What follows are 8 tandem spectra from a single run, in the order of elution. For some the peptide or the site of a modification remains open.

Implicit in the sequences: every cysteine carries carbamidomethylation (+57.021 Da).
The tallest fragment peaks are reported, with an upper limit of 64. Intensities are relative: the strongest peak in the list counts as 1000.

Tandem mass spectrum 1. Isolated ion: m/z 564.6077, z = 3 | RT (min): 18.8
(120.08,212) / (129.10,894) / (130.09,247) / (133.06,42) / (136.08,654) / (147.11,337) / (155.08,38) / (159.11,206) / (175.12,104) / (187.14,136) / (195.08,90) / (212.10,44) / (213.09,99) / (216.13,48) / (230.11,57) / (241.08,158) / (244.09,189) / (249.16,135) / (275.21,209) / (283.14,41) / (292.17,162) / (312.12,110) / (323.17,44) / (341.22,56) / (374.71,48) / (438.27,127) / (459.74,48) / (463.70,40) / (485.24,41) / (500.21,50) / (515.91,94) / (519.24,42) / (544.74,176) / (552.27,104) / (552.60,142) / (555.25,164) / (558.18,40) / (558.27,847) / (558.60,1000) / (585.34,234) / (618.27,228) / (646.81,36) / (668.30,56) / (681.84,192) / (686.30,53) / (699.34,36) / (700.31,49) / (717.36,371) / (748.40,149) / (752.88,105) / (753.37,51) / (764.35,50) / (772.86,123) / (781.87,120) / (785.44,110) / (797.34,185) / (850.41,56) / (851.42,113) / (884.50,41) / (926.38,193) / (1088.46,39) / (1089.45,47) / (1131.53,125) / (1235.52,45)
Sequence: QEAAREEEYFYKK as its M+1 isotope (98%)
From protein: ATP synthase F1 subunit epsilon (PSYICH_LOCUS4529, A0A9P0CNU1); Protein's organism: Psylliodes chrysocephalus
Assigned peaks: y1 (147.11), y2 (275.21), y3 (438.27), y4 (585.34), y5 (748.40), y5(2+) (374.71), y10(2+) (681.84), y11(2+) (717.36), y12(2+) (781.87), b12(2+) (772.86), y1-H2O (129.10), y1-NH3 (130.09), b2-NH3 (241.08), b3-NH3 (312.12), b6-NH3 (668.30), b7-NH3 (797.34), b8-NH3 (926.38), b8-NH3(2+) (463.70), b9-H2O (1088.46), b9-NH3 (1089.45), b9-H2O(2+) (544.74), b10-H2O (1235.52), b10-H2O(2+) (618.27), b12-NH3(2+) (764.35), a2 (230.11), p-H2O(3+) (558.27), p-NH3(3+) (558.60), int. YK (292.17), F immonium (120.08), Y immonium (136.08)

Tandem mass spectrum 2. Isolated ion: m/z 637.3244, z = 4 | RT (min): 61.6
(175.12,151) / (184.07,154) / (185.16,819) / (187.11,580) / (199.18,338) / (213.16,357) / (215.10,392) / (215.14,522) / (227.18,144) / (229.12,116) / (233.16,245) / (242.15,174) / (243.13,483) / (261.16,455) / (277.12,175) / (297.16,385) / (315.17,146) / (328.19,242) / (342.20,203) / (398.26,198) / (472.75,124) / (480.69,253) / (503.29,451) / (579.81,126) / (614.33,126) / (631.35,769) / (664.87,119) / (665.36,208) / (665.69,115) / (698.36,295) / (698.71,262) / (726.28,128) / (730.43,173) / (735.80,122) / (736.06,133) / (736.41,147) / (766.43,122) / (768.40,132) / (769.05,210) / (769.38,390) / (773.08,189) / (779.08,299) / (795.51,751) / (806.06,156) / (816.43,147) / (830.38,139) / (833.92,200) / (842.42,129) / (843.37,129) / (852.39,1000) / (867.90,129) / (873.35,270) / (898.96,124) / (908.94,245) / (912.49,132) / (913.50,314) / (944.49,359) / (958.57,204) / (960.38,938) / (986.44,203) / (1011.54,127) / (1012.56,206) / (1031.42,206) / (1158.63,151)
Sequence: LQVEHTVTEEITGIDLVQSQIR + a calcium ion in place of two protons (+37.947 Da) (site open) (40%)
Assigned peaks: y1 (175.12), y4 (503.29), y5 (631.35), y13(2+) (736.41), y20(3+) (769.05), b2 (242.15), b15(2+) (852.39), b16(2+) (908.94), y5-NH3 (614.33), y20(3+) isotope (769.38)

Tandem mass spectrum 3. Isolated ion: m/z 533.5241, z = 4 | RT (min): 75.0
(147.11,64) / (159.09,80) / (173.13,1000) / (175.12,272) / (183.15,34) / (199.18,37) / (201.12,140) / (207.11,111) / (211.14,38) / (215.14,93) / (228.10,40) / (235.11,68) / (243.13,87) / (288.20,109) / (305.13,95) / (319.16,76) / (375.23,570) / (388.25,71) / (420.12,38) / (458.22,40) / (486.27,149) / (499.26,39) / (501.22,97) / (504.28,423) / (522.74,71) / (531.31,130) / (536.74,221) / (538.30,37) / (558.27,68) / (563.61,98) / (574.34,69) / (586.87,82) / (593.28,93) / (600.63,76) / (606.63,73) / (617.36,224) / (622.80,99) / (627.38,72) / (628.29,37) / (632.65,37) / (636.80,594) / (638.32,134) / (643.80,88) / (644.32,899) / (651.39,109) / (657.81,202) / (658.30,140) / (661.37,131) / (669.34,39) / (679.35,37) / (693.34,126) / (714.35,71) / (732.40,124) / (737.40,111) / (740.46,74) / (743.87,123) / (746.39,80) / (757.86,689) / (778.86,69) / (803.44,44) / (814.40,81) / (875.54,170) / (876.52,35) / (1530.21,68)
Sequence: SILEANLHQVEIELESIR + a calcium ion in place of two protons (+37.947 Da) (site open) (90%)
From protein: Paramyosin (PSYICH_LOCUS13448, A0A9P0GES1); Protein's organism: Psylliodes chrysocephalus
Assigned peaks: y1 (175.12), y2 (288.20), y3 (375.23), y4 (504.28), y5 (617.36), y15(3+) (606.63), y16(3+) (644.32), b2 (201.12), b9(2+) (522.74), b11(2+) (636.80), b12(2+) (693.34), b13(2+) (757.86), b14(2+) (814.40), y4-H2O (486.27), b11-NH3(2+) (628.29), a2 (173.13), int. EI-CO (215.14), int. EI (243.13)

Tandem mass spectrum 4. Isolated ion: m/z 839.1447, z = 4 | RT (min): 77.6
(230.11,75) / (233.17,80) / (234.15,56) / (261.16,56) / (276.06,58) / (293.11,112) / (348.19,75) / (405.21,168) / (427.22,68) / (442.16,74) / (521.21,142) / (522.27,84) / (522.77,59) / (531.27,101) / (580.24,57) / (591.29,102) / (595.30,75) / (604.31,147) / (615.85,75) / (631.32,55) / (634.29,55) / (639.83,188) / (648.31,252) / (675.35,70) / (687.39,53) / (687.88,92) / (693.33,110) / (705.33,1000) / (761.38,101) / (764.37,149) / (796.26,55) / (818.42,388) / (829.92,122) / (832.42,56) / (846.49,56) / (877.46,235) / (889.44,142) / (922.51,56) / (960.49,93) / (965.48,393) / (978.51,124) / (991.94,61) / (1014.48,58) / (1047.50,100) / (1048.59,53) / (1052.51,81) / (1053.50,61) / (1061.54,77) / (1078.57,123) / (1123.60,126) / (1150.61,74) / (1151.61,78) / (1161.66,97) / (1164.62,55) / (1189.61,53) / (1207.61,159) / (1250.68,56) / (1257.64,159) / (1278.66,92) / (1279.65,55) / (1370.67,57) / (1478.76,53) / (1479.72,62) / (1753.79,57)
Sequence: AANDAHIALTTQAAECDPMYEIFLGGWGNSK as its M+2 isotope (99%)
From protein: Farnesoic acid O-methyl transferase domain-containing protein (PSYICH_LOCUS7491, A0A9P0CVC4); Protein's organism: Psylliodes chrysocephalus
Assigned peaks: y2 (234.15), y3 (348.19), y4 (405.21), y5 (591.29), y6 (648.31), y7 (705.33), y8 (818.42), y9 (965.48), y10 (1078.57), y12 (1370.67), b6 (580.24), b7 (693.33), b8 (764.37), b9 (877.46), b10 (978.51), b12 (1207.61), b12(2+) (604.31), b13(2+) (639.83), b14(2+) (675.35), b17 (1753.79), b10-H2O (960.49), b11-H2O (1061.54), b11-H2O(2+) (531.27), b12-H2O (1189.61), b12-H2O(2+) (595.30), b13-NH3(2+) (631.32), int. TQ (230.11), int. IF-CO (233.17), int. IF (261.16), int. CD (276.06), int. YE (293.11), int. PMYE (521.21), int. PMYEI (634.29)

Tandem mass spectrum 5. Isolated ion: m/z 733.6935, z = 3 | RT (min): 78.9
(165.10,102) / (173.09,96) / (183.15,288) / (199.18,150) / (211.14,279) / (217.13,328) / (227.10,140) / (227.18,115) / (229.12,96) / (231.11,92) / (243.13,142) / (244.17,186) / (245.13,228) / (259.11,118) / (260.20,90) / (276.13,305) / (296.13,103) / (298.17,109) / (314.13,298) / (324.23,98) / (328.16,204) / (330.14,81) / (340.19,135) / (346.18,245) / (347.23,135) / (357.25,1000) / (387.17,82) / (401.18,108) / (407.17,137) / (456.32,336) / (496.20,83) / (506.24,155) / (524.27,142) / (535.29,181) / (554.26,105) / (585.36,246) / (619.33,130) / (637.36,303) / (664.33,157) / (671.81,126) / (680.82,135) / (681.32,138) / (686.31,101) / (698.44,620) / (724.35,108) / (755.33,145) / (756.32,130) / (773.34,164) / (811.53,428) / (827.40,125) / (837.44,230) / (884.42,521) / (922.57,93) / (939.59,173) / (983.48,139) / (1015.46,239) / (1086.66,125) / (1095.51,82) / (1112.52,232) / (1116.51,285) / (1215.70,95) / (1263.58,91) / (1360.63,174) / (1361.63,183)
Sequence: EAPESPLLPFTMGYEGMSIK as its M+2 isotope (99%)
From protein: Vitellogenin (PSYICH_LOCUS4678, A0A9P0GB72); Protein's organism: Psylliodes chrysocephalus
Assigned peaks: y2 (260.20), y3 (347.23), y5 (535.29), y6 (664.33), y7 (827.40), y8 (884.42), y9 (1015.46), y10 (1116.51), y11 (1263.58), y12 (1360.63), y12(2+) (680.82), b7 (724.35), b8 (837.44), y12-H2O(2+) (671.81), b5-H2O (496.20), a2 (173.09), int. PES-H2O (296.13), int. SPL (298.17), int. PES (314.13), int. PLL (324.23), int. PFT-H2O (328.16), int. PFT (346.18), int. PESPL (524.27), int. PESPLL (637.36), y12(2+) isotope (681.32), y12 isotope (1361.63)

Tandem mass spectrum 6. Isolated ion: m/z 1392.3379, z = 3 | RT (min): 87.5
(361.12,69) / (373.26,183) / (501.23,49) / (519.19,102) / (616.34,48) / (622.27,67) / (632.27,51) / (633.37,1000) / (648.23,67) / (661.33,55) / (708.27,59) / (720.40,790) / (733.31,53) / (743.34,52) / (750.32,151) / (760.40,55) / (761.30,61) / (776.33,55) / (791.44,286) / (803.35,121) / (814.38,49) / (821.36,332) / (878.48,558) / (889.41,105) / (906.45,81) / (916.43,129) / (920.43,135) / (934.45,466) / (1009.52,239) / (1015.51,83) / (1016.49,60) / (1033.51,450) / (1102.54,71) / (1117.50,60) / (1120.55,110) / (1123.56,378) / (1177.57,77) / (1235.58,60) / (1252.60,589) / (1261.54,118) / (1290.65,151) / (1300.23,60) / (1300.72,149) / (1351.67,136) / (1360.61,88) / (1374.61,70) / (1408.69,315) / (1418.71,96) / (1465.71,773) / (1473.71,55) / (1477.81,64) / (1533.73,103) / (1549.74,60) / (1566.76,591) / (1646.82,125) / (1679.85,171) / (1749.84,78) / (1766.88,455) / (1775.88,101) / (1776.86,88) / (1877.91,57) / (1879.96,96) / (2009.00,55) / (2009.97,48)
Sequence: LCGSGFQAIVSGLQDIETGCAEISLTGGVENMSASPYVVR as its M+2 isotope (99%)
From protein: Mitochondrial 3-ketoacyl-coa thiolase (PSYICH_LOCUS5255, A0A9P0CS18); Protein's organism: Psylliodes chrysocephalus
Assigned peaks: y3 (373.26), y5 (633.37), y6 (720.40), y7 (791.44), y8 (878.48), y9 (1009.52), y10 (1123.56), y11 (1252.60), y12 (1351.67), y13 (1408.69), y14 (1465.71), y15 (1566.76), y16 (1679.85), y17 (1766.88), y18 (1879.96), y19 (2009.00), b6 (622.27), b7 (750.32), b8 (821.36), b9 (934.45), b10 (1033.51), b11 (1120.55), b12 (1177.57), b13 (1290.65), b14 (1418.71), b15 (1533.73), b16 (1646.82), y5-NH3 (616.34), y11-NH3 (1235.58), y15-NH3 (1549.74), y17-NH3 (1749.84), b8-H2O (803.35), b9-H2O (916.43), b10-H2O (1015.51), b10-NH3 (1016.49), b11-H2O (1102.54), a9 (906.45), int. CAE (361.12)

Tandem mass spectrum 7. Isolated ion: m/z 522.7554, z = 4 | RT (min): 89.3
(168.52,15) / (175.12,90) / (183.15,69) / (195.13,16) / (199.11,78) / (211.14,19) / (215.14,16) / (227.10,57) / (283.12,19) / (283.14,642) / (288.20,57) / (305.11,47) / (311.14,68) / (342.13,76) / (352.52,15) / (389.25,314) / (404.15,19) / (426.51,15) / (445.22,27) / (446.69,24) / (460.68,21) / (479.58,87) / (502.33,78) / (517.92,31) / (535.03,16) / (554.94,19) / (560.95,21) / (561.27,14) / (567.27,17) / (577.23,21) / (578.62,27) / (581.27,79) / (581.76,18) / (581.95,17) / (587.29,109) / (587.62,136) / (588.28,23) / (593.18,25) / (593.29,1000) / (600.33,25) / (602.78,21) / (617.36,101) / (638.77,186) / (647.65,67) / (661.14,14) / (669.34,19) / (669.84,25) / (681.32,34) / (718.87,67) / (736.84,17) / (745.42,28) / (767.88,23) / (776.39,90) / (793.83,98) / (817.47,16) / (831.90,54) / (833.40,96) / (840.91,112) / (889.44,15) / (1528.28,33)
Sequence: FYPEDVAQELIQDITLR with a calcium ion in place of two protons (+37.947 Da) (unlocalised) (90%)
From protein: Moesin/ezrin/radixin homolog 1 (PSYICH_LOCUS7310, A0A9P0GAJ8); Protein's organism: Psylliodes chrysocephalus
Assigned peaks: y1 (175.12), y2 (288.20), y3 (389.25), y3(2+) (195.13), y4 (502.33), y5 (617.36), y6 (745.42), y11(2+) (669.34), y12(2+) (718.87), y13(2+) (776.39), y14(2+) (840.91), y15(2+) (889.44), y15(4+) (445.22), b2 (311.14), y5-NH3 (600.33), y13-NH3(2+) (767.88), y14-H2O(2+) (831.90), a2 (283.14), int. PED (342.13), y11(2+) isotope (669.84)

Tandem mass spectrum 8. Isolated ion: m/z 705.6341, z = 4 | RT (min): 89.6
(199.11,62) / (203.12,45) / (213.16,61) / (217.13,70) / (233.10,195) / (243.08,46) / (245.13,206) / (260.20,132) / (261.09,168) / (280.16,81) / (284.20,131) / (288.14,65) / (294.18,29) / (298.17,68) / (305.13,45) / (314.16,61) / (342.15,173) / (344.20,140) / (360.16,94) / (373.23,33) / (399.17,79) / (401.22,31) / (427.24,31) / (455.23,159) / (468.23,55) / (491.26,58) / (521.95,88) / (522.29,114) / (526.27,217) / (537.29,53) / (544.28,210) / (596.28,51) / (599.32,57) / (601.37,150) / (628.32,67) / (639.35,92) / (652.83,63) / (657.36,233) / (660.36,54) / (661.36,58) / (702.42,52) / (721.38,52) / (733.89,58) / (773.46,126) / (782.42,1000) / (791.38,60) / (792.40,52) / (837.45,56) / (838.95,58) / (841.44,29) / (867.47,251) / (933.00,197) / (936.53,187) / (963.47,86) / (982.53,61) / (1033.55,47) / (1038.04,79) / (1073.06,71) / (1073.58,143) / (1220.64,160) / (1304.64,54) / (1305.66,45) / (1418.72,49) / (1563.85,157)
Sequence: EMVLALPTVMGIPFVFHYATPMLIK as its M+1 isotope (99%)
From protein: Vitellogenin (PSYICH_LOCUS4159, A0A9P0GA57); Protein's organism: Psylliodes chrysocephalus
Assigned peaks: y2 (260.20), y5 (601.37), y6 (702.42), y7 (773.46), y8 (936.53), y9 (1073.58), y9(2+) (537.29), y10 (1220.64), y11(2+) (660.36), y12(2+) (733.89), y13 (1563.85), y13(2+) (782.42), y13(3+) (521.95), y15(2+) (867.47), y16(2+) (933.00), y17(2+) (982.53), y19(3+) (721.38), b2 (261.09), b3 (360.16), b5 (544.28), b6 (657.36), y19-NH3(2+) (1073.06), b2-H2O (243.08), b3-H2O (342.15), b4-H2O (455.23), b5-H2O (526.27), b6-H2O (639.35), b8-H2O (837.45), a2 (233.10), int. PT (199.11), int. VL (213.16), int. PF-CO (217.13), int. PF (245.13), int. PTV-H2O (280.16), int. VLA (284.20), int. VMG (288.14), int. PTV (298.17), int. PFV (344.20), int. VMGI (401.22), int. PFVF (491.26), int. PTVMGI (599.32), int. PFVFH (628.32), int. PFVFHY (791.38), y13(3+) isotope (522.29)

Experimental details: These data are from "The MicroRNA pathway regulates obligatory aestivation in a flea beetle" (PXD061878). This one is from Psylliodes chrysocephalus. Recorded for this sample: material: whole body, adult females (pool of 4). Cleavage enzyme: trypsin. Run on Q Exactive, fragmented with HCD.